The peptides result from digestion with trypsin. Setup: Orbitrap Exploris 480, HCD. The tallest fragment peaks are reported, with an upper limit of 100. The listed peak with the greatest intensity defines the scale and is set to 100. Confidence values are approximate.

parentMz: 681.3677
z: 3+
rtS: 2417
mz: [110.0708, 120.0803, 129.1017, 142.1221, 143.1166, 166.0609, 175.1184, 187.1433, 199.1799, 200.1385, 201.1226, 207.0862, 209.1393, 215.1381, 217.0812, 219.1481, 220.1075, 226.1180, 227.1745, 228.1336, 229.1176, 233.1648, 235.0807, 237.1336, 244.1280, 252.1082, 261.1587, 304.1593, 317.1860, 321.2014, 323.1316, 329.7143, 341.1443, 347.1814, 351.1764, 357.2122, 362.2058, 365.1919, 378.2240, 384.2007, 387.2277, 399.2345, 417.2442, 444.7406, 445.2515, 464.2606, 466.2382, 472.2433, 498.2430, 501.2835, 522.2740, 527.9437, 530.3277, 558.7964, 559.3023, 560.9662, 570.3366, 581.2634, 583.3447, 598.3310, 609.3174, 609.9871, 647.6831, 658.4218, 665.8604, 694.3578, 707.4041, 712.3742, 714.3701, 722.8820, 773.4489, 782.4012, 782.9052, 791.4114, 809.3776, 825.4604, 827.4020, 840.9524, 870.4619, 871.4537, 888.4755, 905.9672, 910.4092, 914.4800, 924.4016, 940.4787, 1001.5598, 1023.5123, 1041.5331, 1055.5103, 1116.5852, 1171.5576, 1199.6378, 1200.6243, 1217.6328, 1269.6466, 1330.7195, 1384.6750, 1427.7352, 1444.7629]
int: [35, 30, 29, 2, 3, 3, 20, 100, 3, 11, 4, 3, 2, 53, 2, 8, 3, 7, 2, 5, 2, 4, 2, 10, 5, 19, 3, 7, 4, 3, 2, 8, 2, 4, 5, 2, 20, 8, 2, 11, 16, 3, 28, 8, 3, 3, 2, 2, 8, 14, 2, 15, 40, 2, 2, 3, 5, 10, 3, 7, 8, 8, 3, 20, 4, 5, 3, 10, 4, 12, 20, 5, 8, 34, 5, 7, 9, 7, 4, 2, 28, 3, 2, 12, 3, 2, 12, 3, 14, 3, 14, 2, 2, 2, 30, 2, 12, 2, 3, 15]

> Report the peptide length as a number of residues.
Residues: 17.

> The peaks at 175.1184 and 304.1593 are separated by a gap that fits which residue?
Gap: 129.0409 | Match: glutamate (E) | Residue mass: 129.0426

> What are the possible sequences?
TLFVHNITDIDDKIIER
ID confidence: 99%
Also possible: n/a

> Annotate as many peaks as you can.
110.0708 = imm(H); 120.0803 = imm(F); 175.1184 = y1; 187.1433 = a2; 199.1799 = int II-CO; 200.1385 = int NI-CO; 201.1226 = int DI-CO; 209.1393 = int VH-CO; 215.1381 = b2; 217.0812 = int TD; 227.1745 = int II; 228.1336 = int NI; 229.1176 = int DI; 233.1648 = int LF-CO; 237.1336 = int VH; 244.1280 = int DK; 252.1082 = int HN; 261.1587 = int LF; 304.1593 = y2; 321.2014 = y5-NH3 2+; 329.7143 = y5 2+; 351.1764 = int VHN; 357.2122 = int DKI; 362.2058 = b3; 365.1919 = int HNI; 378.2240 = y6-H2O 2+; 384.2007 = int FVH; 387.2277 = y6 2+; 399.2345 = y3-H2O; 417.2442 = y3; 444.7406 = y7 2+; 464.2606 = int VHNI; 466.2382 = int HNIT; 498.2430 = int FVHN; 501.2835 = y8 2+; 530.3277 = y4; 558.7964 = y9 2+; 559.3023 = y9 2+ M+1; 560.9662 = y14 3+; 570.3366 = a5; 598.3310 = b5; 609.3174 = y10 2+; 609.9871 = y15 3+; 647.6831 = y16 3+; 658.4218 = y5; 665.8604 = y11 2+; 694.3578 = b6-H2O; 712.3742 = b6; 714.3701 = y12-NH3 2+; 722.8820 = y12 2+; 773.4489 = y6; 782.4012 = y13-H2O 2+; 782.9052 = y13-NH3 2+; 791.4114 = y13 2+; 825.4604 = b7; 840.9524 = y14 2+; 870.4619 = y7-H2O; 871.4537 = y7-NH3; 888.4755 = y7; 905.9672 = y15-NH3 2+; 914.4800 = y15 2+; 1001.5598 = y8; 1041.5331 = b9; 1116.5852 = y9; 1217.6328 = y10; 1269.6466 = b11; 1330.7195 = y11; 1384.6750 = b12; 1427.7352 = y12-NH3; 1444.7629 = y12